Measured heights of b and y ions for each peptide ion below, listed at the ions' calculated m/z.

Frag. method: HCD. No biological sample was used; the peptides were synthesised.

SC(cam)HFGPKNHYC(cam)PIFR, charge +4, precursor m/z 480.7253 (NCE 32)
• Peak: 175.12 / 142 = y1+
• Peak: 248.07 / 60 = b2+
• Peak: 266.67 / 146 = y4++
• Peak: 295.11 / 12 = b5++
• Peak: 322.19 / 210 = y2+
• Peak: 346.68 / 50 = y5++
• Peak: 355.83 / 37 = b9+++
• Peak: 385.13 / 119 = b3+
• Peak: 435.27 / 121 = y3+
• Peak: 444.56 / 19 = y10+++
• Peak: 463.53 / 35 = b11+++
• Peak: 496.74 / 43 = y7++
• Peak: 512.59 / 27 = y12+++
• Peak: 532.20 / 43 = b4+
• Peak: 532.32 / 999 = y4+
• Peak: 533.24 / 268 = b9++
• Peak: 553.76 / 24 = y8++
• Peak: 558.28 / 232 = y13+++
• Peak: 589.22 / 38 = b5+
• Peak: 611.62 / 70 = y14+++
• Peak: 614.77 / 113 = b10++
• Peak: 617.81 / 18 = y9++
• Peak: 666.34 / 34 = y10++
• Peak: 692.35 / 284 = y5+
• Peak: 694.85 / 128 = y11++
• Peak: 768.38 / 111 = y12++
• Peak: 855.42 / 101 = y6+
• Peak: 992.48 / 25 = y7+
• Peak: 1106.52 / 18 = y8+

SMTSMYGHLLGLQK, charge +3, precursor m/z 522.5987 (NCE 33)
• Peak: 147.11 / 907 = y1+
• Peak: 219.08 / 619 = b2+
• Peak: 275.17 / 247 = y2+
• Peak: 320.13 / 234 = b3+
• Peak: 388.26 / 56 = y3+
• Peak: 404.76 / 140 = y7++
• Peak: 433.27 / 161 = y8++
• Peak: 445.28 / 422 = y4+
• Peak: 514.80 / 416 = y9++
• Peak: 558.36 / 401 = y5+
• Peak: 580.32 / 458 = y10++
• Peak: 623.83 / 576 = y11++
• Peak: 671.45 / 314 = y6+
• Peak: 674.36 / 999 = y12++
• Peak: 739.88 / 43 = y13++
• Peak: 808.50 / 126 = y7+
• Peak: 865.53 / 463 = y8+
• Peak: 1028.59 / 338 = y9+
• Peak: 1159.63 / 101 = y10+

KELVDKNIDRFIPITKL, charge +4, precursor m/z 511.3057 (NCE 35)
• Peak: 132.10 / 538 = y1+
• Peak: 258.14 / 139 = b2+
• Peak: 260.20 / 648 = y2+
• Peak: 286.19 / 609 = y5++
• Peak: 357.21 / 47 = b6++
• Peak: 361.24 / 630 = y3+
• Peak: 371.23 / 265 = b3+
• Peak: 404.56 / 90 = b10+++
• Peak: 414.23 / 47 = b7++
• Peak: 453.59 / 114 = b11+++
• Peak: 470.30 / 248 = b4+
• Peak: 474.33 / 119 = y4+
• Peak: 486.63 / 131 = y12+++
• Peak: 491.28 / 285 = b12+++
• Peak: 523.63 / 380 = b13+++
• Peak: 524.98 / 55 = y13+++
• Peak: 528.29 / 54 = b9++
• Peak: 551.83 / 252 = y9++
• Peak: 558.00 / 96 = y14+++
• Peak: 571.38 / 999 = y5+
• Peak: 585.32 / 403 = b5+
• Peak: 595.01 / 87 = b15+++
• Peak: 595.69 / 127 = y15+++
• Peak: 606.34 / 118 = b10++
• Peak: 608.38 / 271 = y10++
• Peak: 638.71 / 259 = y16+++
• Peak: 665.40 / 368 = y11++
• Peak: 679.88 / 250 = b11++
• Peak: 713.42 / 238 = b6+
• Peak: 729.45 / 73 = y12++
• Peak: 736.42 / 799 = b12++
• Peak: 784.94 / 191 = b13++
• Peak: 786.96 / 90 = y13++
• Peak: 836.49 / 125 = y14++
• Peak: 841.49 / 264 = b14++
• Peak: 892.01 / 74 = b15++
• Peak: 957.56 / 46 = y16++

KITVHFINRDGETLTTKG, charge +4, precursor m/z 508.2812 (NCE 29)
• Peak: 204.13 / 342 = y2+
• Peak: 242.19 / 75 = b2+
• Peak: 290.18 / 287 = b5++
• Peak: 305.18 / 140 = y3+
• Peak: 363.72 / 105 = b6++
• Peak: 406.23 / 236 = y4+
• Peak: 442.30 / 207 = b4+
• Peak: 484.59 / 97 = y13+++
• Peak: 504.60 / 121 = b13+++
• Peak: 519.31 / 85 = y5+
• Peak: 530.27 / 418 = y14+++
• Peak: 542.30 / 124 = b14+++
• Peak: 563.30 / 148 = y15+++
• Peak: 575.98 / 84 = b15+++
• Peak: 579.36 / 285 = b5+
• Peak: 596.30 / 500 = y11++
• Peak: 596.98 / 730 = y16+++
• Peak: 634.67 / 999 = y17+++
• Peak: 652.84 / 724 = y12++
• Peak: 705.88 / 115 = b12++
• Peak: 726.38 / 775 = y13++
• Peak: 756.40 / 325 = b13++
• Peak: 794.91 / 218 = y14++
• Peak: 812.94 / 175 = b14++
• Peak: 863.47 / 100 = b15++

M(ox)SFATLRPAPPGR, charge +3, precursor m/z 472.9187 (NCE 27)
• Peak: 175.12 / 161 = y1+
• Peak: 213.63 / 24 = y4++
• Peak: 235.07 / 134 = b2+
• Peak: 297.67 / 31 = y6++
• Peak: 375.72 / 49 = y7++
• Peak: 382.14 / 71 = b3+
• Peak: 426.25 / 82 = y4+
• Peak: 432.26 / 130 = y8++
• Peak: 453.18 / 7 = b4+
• Peak: 482.79 / 508 = y9++
• Peak: 497.28 / 21 = y5+
• Peak: 518.31 / 999 = y10++
• Peak: 591.84 / 815 = y11++
• Peak: 594.34 / 186 = y6+
• Peak: 635.36 / 488 = y12++

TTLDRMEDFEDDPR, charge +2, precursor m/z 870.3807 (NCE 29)
• Peak: 175.12 / 40 = y1+
• Peak: 272.17 / 999 = y2+
• Peak: 387.20 / 18 = y3+
• Peak: 587.31 / 7 = b5+
• Peak: 655.28 / 21 = y10++
• Peak: 778.34 / 40 = y6+
• Peak: 847.40 / 16 = b7+
• Peak: 962.42 / 82 = b8+
• Peak: 1109.49 / 5 = b9+
• Peak: 1153.45 / 7 = y9+
• Peak: 1238.54 / 11 = b10+
• Peak: 1353.56 / 49 = b11+
• Peak: 1424.57 / 19 = y11+
• Peak: 1468.59 / 502 = b12+